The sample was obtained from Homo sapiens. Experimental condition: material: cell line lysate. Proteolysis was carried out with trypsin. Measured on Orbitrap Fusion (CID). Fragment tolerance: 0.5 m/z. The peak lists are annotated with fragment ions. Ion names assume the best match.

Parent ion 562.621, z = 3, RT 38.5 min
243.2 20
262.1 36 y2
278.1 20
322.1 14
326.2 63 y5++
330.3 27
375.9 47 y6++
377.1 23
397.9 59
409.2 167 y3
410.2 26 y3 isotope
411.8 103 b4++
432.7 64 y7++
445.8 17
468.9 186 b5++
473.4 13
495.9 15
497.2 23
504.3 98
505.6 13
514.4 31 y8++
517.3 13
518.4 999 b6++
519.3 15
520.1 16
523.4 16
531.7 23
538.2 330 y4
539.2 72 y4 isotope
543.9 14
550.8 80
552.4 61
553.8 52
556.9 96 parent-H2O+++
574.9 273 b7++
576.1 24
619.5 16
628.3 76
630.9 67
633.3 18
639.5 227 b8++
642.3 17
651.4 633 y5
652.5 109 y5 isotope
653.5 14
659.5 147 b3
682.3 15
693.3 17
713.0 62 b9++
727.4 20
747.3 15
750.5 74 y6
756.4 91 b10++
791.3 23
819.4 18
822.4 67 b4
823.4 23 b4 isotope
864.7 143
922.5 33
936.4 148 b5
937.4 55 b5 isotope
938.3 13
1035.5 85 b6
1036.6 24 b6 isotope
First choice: [TMT6plex]-DQWYNVLEFSR - confident
Chemical formula: C75[13C]4H113N18[15N]O22; Backbone bonds with an ion: 8 of 10; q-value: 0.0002; Protein: DCN1-like protein 5 (DCUN1D5, Q9BTE7); Location: 195-205; Precursor neutral mass: 1684.841 Da